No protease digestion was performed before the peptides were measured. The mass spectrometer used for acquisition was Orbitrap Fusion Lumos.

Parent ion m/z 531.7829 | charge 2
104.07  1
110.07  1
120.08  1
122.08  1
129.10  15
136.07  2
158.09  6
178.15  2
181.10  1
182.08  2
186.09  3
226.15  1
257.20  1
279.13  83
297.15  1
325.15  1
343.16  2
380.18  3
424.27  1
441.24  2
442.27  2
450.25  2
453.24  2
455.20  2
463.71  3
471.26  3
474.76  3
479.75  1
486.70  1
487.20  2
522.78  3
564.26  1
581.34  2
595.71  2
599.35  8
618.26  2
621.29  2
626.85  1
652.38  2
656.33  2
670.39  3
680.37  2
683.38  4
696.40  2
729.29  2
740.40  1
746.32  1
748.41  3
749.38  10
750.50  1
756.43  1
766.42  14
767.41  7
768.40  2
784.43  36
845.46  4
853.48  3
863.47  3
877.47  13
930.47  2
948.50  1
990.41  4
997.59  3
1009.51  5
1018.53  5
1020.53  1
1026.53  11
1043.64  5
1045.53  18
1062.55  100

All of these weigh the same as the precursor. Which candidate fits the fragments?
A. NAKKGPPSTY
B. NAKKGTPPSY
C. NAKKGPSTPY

C. Matches among the b and y ions: 10 for A, 10 for B and 13 for C.

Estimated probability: 0.99
Fragment matches:
* 1062.55 = prec
* 279.13 = y2
* 784.43 = b8
* 766.42 = b8-H2O
* 877.47 = y8
* 749.38 = y7
* 158.09 = a2
* 683.38 = b7
* 522.78 = prec-H2O 2+
* 863.47 = b9-H2O
* 186.09 = b2
* 474.76 = y9 2+
* 380.18 = y3
* 442.27 = b4
* 343.16 = int(GPST)
* 441.24 = b9 2+
* 621.29 = y6
* 136.07 = Imm-Y
* 182.08 = y1
* 564.26 = y5
* 756.43 = a8
* 297.15 = b3-NH3
* 424.27 = b4-H2O
* 257.20 = int(KK)